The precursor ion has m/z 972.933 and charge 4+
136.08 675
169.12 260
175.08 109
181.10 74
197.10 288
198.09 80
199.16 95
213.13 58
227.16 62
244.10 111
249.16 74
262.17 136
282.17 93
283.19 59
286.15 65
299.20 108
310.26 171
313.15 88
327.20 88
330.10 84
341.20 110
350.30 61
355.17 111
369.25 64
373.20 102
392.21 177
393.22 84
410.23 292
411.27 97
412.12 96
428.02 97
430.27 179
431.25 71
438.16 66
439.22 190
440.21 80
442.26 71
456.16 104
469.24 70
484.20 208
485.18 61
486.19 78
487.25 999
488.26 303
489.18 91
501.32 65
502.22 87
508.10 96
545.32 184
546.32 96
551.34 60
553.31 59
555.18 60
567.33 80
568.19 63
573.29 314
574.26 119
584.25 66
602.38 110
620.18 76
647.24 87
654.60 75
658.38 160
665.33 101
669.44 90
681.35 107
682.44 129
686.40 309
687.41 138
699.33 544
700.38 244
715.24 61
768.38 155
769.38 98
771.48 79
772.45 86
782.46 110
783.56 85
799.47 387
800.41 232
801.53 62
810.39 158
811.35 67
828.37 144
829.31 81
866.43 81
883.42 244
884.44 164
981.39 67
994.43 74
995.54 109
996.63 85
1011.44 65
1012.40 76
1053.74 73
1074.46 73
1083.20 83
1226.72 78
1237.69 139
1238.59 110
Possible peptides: no reliable match
Precursor neutral mass: 3887.703 Da

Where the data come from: The biological material was derived from Mus musculus. MS/MS acquired on Orbitrap Fusion Lumos. Fragment m/z values are accurate only to about 0.5.